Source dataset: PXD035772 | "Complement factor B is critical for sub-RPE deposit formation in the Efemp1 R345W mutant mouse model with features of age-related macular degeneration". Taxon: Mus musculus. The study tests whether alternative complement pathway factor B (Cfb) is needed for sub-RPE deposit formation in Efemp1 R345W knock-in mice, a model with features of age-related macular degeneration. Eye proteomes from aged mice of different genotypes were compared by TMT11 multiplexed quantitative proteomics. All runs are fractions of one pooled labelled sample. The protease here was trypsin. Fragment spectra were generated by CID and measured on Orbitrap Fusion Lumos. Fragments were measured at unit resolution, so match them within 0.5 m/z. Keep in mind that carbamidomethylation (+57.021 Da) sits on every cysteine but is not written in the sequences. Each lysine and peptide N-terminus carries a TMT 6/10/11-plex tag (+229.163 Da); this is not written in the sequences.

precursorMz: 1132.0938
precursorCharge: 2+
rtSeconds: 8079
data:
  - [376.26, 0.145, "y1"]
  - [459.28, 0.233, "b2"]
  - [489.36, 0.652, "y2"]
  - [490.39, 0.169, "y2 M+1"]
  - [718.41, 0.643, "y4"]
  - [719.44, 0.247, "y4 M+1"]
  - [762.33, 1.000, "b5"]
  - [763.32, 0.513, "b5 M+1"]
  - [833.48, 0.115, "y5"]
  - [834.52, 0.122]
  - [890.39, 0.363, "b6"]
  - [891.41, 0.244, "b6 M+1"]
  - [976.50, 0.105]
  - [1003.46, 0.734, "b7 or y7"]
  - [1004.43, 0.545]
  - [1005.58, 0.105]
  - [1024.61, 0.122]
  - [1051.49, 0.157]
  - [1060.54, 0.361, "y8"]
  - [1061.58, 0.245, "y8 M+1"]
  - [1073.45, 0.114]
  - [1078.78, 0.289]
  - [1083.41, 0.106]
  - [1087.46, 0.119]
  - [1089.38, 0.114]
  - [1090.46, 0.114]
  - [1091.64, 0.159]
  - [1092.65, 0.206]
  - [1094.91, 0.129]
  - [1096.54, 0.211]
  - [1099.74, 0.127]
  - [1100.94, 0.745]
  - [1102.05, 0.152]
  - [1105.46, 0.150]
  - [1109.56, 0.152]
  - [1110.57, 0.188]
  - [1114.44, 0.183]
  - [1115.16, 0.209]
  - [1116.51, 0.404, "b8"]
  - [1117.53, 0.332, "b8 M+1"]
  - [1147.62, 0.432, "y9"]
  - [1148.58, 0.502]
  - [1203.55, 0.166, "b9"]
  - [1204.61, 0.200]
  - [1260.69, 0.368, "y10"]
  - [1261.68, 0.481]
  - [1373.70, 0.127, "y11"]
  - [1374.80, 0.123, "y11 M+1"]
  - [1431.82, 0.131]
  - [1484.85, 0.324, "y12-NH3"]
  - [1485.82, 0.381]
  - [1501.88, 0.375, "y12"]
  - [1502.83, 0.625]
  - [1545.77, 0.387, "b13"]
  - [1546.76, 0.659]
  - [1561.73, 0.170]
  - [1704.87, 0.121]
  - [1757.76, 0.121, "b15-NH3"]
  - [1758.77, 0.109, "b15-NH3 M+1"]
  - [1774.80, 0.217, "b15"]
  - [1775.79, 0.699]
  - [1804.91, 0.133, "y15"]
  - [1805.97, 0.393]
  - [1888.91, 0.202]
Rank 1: NDTSDQIISGGIDNDIK
Confidence: 99%
Mass error: -0.6 ppm | Cleavages seen: 10 of 16 | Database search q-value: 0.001 | Source protein: U5 small nuclear ribonucleoprotein 40 kDa protein (Snrnp40, Q6PE01) | Protein's organism: Mus musculus | Observed mass: 2262.173 Da | Order not fixed by the main ion series: N1-D2, T3-D5, G10-I12, N14-D15